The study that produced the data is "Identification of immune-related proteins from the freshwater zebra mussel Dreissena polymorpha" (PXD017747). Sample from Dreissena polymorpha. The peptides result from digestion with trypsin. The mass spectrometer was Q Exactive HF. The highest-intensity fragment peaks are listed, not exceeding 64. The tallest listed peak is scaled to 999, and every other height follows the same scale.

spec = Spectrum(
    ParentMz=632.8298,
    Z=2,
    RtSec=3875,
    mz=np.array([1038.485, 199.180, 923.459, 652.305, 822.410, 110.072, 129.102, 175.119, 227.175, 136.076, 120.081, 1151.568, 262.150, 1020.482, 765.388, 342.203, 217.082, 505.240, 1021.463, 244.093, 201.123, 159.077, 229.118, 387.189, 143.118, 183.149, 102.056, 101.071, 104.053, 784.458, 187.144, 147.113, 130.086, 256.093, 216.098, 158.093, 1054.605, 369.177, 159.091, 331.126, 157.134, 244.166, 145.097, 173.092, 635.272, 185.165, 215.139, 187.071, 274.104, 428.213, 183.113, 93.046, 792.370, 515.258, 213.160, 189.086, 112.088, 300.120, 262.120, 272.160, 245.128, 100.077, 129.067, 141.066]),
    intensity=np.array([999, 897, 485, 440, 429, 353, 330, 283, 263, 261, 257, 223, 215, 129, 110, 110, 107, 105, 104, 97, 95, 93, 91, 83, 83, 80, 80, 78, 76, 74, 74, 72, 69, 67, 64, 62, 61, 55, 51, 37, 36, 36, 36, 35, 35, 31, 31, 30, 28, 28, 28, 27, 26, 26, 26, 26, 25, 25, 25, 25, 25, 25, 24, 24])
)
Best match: ILDTGIFNESR - 0.99
Theoretical neutral mass: 1263.6459 Da
Precursor error: -0.7 ppm
Explained intensity: 74%
Backbone bonds with an ion: 9 of 10
Organism: Dreissena polymorpha
Measured neutral mass: 1263.645 Da
Order not fixed by the main ion series: N8-E9
Explained peaks: 175.119: y1, 262.150: y2, 505.240: y4, 652.305: y5, 765.388: y6, 822.410: y7, 923.459: y8, 1038.485: y9, 1151.568: y10, 227.175: b2, 342.203: b3, 158.093: y1-NH3, 245.128: y2-NH3, 635.272: y5-NH3, 1020.482: y9-H2O, 1021.463: y9-NH3, 199.180: a2, 141.066: internal-TG-H2O, 159.077: internal-TG, 189.086: internal-DT-CO, 201.123: internal-LD-CO, 216.098: internal-NE-CO, 217.082: internal-DT, 229.118: internal-LD, 244.093: internal-NE, 256.093: internal-DTG-H2O, 262.120: internal-FN, 272.160: internal-TGI, 274.104: internal-DTG, 331.126: internal-NES, 387.189: internal-LDTG, 102.056: E immonium, 112.088: R-NH3 immonium, 120.081: F immonium